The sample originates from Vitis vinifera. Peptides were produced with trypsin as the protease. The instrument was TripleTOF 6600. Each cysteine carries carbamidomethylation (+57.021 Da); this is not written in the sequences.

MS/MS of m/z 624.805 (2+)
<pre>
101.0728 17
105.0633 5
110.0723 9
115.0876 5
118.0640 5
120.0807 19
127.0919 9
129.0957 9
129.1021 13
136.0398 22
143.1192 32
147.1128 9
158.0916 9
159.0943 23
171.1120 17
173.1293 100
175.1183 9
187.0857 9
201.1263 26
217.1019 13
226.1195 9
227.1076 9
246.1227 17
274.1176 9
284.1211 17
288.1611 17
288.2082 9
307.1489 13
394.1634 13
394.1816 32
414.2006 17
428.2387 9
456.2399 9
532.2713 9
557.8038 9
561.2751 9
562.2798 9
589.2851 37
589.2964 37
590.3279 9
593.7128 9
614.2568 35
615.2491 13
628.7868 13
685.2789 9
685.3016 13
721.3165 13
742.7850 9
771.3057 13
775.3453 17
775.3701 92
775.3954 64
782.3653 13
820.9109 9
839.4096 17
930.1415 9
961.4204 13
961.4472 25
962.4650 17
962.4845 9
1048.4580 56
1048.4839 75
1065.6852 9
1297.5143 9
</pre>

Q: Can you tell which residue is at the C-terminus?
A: The residue is arginine (R).

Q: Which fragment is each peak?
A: 158.0916 y1-NH3 | 159.0943 imm W | 173.1293 a2 | 175.1183 y1 | 201.1263 b2 | 288.1611 b3 | 288.2082 y2 | 456.2399 b4-H2O | 532.2713 y4 | 589.2964 y5 | 775.3701 y6 | 961.4204 b8 | 961.4472 y7 | 962.4650 y7 iso1 | 1048.4839 y8

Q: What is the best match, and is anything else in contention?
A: {"TVSWWGDEIR": "firm"}

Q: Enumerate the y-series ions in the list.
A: y1, y2, y4, y5, y6, y7 and y8.